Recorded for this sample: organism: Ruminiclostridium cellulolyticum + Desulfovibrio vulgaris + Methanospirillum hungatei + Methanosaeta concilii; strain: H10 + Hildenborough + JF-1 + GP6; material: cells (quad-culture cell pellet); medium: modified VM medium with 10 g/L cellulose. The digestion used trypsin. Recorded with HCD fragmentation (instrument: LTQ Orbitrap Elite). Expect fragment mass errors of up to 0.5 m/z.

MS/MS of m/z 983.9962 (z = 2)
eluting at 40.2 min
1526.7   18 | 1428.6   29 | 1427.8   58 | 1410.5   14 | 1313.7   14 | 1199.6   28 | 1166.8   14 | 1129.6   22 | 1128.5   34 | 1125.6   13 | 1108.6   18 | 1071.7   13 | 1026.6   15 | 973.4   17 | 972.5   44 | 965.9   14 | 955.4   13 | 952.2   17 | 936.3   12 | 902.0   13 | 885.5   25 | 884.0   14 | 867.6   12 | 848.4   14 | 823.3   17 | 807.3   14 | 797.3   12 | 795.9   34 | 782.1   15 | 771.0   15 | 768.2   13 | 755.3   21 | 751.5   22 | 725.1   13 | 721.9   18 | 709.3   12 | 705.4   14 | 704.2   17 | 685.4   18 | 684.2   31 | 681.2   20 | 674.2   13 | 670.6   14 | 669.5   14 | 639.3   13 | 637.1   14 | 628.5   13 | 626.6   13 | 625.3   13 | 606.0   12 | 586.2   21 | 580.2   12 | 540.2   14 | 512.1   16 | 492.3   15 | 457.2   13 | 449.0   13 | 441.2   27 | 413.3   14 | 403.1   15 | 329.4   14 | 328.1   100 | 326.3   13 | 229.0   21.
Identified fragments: y3 (457.2); y4 (586.2); y7 (885.5); y8 (972.5); y9 (1071.7); y10 (1128.5); y11 (1199.6); y12 (1313.7); y13 (1427.8); y14 (1526.7); b2 (229.0); b3 (328.1); b4 (441.2); b5 (540.2); b7 (768.2); y5-H2O (639.3); y8-NH3 (955.4); b7-NH3 (751.5); a4 (413.3); y8 M+1 (973.4); y10 M+1 (1129.6); y13 M+1 (1428.6)
Match: IDVLVNNAGVSNNAEFYK
Confidence: almost certain, 99%
Not ruled out: -
Mods: none
Error: -0.9 ppm
Bonds covered: 12 of 17
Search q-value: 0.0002
Measured neutral mass: 1965.978 Da
Order not shown by the fragments: I1-D2, N12-A14, F16-K18